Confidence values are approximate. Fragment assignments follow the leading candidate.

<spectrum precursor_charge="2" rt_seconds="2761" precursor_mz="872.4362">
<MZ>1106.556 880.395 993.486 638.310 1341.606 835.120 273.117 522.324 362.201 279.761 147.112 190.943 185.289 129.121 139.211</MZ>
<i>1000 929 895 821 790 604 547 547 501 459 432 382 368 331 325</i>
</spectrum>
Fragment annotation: b9 1106.556; b7 880.395; b8 993.486; y5 638.310; b2 273.117; y3 362.201; y1 147.112
Proposed sequence: (+57.02)-SQEHNNLLIFETNK, very low; alternatively SQEH(+57.02)NNLLIFETNK, very low; alternatively SQE(+57.02)HNNLLIFETNK, very low
The doubt is over which residue is modified.
Neutral mass: 1742.858 Da

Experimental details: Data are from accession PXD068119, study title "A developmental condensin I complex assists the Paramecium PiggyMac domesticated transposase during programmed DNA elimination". Species: Paramecium tetraurelia. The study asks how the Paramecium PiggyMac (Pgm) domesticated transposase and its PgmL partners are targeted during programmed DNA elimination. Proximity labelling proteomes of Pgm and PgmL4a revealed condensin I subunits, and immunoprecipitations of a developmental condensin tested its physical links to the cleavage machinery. Protease for the digest: trypsin. Instrument = timsTOF Pro 2.